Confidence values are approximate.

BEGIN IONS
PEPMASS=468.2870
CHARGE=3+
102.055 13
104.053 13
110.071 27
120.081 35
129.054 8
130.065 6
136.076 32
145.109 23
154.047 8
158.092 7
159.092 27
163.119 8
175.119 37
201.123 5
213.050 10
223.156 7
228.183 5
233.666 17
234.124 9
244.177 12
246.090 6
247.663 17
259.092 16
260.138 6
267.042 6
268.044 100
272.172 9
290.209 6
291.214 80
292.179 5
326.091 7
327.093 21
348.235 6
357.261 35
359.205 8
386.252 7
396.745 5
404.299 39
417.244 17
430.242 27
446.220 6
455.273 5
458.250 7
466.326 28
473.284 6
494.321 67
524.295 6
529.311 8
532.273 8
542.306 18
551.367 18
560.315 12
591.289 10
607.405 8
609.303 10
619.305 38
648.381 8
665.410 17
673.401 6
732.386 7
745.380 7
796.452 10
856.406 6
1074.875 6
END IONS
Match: (itraq4)-VIHIMNFLK(itraq4) - 99%
Elemental formula: C61[13C]6H111N15[15N]2O13S; Explained intensity: 42%; Backbone bonds with an ion: 8 of 8; From protein: Cystatin E2 (Cstdc2, Q9D264); Location: 60-68; Protein's organism: Mus musculus; Observed mass: 1401.839 Da; Order not shown by the fragments: none
Identified fragments: 104.05 = imm(M), 110.07 = imm(H), 120.08 = imm(F), 145.11 = intact tag, 244.18 = b1, 247.66 = b3++, 291.21 = y1, 357.26 = b2, 404.30 = y2, 455.27 = y6++, 466.33 = a3, 494.32 = b3, 551.37 = y3, 607.41 = b4, 648.38 = y4-NH3, 665.41 = y4, 796.45 = y5

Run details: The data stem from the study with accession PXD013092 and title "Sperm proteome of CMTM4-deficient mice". Organism(s): Mus musculus. Sample conditions: material: sperm; itraq mix: Cmtm4 knockout and wild type. Digested with trypsin. Data acquired on Q Exactive.